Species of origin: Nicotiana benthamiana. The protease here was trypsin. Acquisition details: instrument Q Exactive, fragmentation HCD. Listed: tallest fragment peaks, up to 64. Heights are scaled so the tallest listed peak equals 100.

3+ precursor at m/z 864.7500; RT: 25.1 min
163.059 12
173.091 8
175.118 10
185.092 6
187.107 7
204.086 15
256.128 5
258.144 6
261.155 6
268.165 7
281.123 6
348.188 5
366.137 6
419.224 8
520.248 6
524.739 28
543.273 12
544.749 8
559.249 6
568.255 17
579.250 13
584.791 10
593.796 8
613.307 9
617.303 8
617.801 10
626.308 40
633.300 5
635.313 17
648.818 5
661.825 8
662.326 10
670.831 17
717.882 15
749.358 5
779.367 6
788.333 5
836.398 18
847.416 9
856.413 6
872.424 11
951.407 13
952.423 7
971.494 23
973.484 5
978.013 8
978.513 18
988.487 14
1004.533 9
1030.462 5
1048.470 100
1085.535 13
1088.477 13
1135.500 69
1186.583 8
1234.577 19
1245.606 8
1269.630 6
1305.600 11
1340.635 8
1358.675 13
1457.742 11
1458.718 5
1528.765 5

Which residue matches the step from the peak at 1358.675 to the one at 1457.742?
The difference is 99.067, which corresponds to valine (V), residue mass 99.068.

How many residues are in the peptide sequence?
The peptide has 27 residues.

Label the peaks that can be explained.
b2 at 173.09, int(SP) at 185.09, y2-17 at 187.11, int(AVS) at 258.14, y3 at 261.16, b3-18 at 268.17, y6-18^2 at 281.12, y4 at 348.19, y5 at 419.22, y11^2 at 524.74, b11^2 at 543.27, y12-18^2 at 559.25, y12^2 at 568.26, y6 at 579.25, b12-18^2 at 584.79, b12^2 at 593.80, b13-18^2 at 635.31, b14-18^2 at 670.83, y8 at 779.37, y9 at 836.40, b9 at 872.42, y10 at 951.41, b10 at 971.49, y11-18 at 1030.46, y11 at 1048.47, b11 at 1085.54, y12 at 1135.50, b12 at 1186.58, y13 at 1234.58, b13-18 at 1269.63, y14 at 1305.60, b14 at 1358.68, b15 at 1457.74

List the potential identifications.
ATLAGHTGYVNTTAVSPDGSLC[Carbamidomethyl]ASGGK
Reliability: 0.99

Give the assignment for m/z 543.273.
You are looking at b11^2 at m/z 543.273, which corresponds to the first 11 residues (ATLAGHTGYVN), charge 2+.